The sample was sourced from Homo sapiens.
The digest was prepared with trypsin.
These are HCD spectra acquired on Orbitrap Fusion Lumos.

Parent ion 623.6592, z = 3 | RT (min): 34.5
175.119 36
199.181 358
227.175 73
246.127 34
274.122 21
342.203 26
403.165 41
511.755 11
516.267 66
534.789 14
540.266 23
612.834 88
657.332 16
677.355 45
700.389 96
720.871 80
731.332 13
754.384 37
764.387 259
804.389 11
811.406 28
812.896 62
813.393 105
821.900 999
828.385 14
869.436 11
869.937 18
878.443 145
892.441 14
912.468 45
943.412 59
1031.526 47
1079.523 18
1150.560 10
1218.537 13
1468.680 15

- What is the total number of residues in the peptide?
  17 amino acid residues.

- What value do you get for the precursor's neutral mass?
  1867.956 Da, obtained as 3 × (m/z − 1.00728).

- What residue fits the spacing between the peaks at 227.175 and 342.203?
  The step is 115.028; aspartate (D) has residue mass 115.027 and matches it.

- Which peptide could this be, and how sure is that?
  LIDSSEGVRPDGFAHIR (firm)

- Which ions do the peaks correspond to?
  175.119 -> y1; 199.181 -> a2; 227.175 -> b2; 342.203 -> b3; 516.267 -> b5; 534.789 -> y9 2+; 612.834 -> y11 2+; 677.355 -> y12 2+; 700.389 -> y6; 720.871 -> y13 2+; 764.387 -> y14 2+; 812.896 -> y15-H2O 2+; 813.393 -> y15-NH3 2+; 821.900 -> y15 2+; 869.436 -> y16-H2O 2+; 869.937 -> y16-NH3 2+; 878.443 -> y16 2+; 912.468 -> y8

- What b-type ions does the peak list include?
  b2, b3 and b5.